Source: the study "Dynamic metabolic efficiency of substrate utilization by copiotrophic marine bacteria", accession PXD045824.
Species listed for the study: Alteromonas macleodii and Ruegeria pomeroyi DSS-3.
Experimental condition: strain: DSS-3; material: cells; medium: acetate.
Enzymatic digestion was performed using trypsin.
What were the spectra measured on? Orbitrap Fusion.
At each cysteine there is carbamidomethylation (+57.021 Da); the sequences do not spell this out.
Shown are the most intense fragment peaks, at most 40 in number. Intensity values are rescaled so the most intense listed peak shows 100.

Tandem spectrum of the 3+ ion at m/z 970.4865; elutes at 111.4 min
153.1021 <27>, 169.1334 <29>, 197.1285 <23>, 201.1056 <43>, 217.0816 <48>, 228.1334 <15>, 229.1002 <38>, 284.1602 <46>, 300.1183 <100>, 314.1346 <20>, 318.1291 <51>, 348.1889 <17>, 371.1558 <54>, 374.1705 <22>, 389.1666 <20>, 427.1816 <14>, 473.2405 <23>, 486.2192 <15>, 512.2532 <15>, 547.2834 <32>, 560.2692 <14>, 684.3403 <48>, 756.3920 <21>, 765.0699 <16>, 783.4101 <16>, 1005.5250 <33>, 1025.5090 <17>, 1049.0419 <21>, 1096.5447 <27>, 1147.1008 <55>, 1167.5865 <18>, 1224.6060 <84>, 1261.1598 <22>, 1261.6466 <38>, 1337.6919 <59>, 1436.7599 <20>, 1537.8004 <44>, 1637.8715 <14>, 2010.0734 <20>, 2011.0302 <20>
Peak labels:
348.19: y4
547.28: y6
684.34: y7
783.41: y8
1025.51: y10
1096.54: y11
1167.59: y12
1224.61: y13
1337.69: y14
1436.76: y15
1537.80: y16
1005.53: y20^2
1049.04: y21^2
1147.10: y23^2
217.08: b2
318.13: b3
389.17: b4
486.22: b5
300.12: b3-H2O
371.16: b4-H2O
169.13: internal PV-CO
197.13: internal PV
201.11: internal PM-CO
228.13: internal QV
229.10: internal PM
284.16: internal PVS
314.13: internal SPE
374.17: internal PEF
473.24: internal PEFV
512.25: internal PMPVS
Possible sequences:
- TDTAPMPVSPEFVTVIGAANQVHAQSGGK	confident
Calculated mass: 2908.4389 Da
Intensity explained: 84%
From protein: FAD:protein FMN transferase (apbE, Q5LLK1)
Observed mass: 2908.438 Da
Residues the ladder does not order: T1-D2, P7-V8, P10-V13, N20-Q21, A24-Q25, S26-K29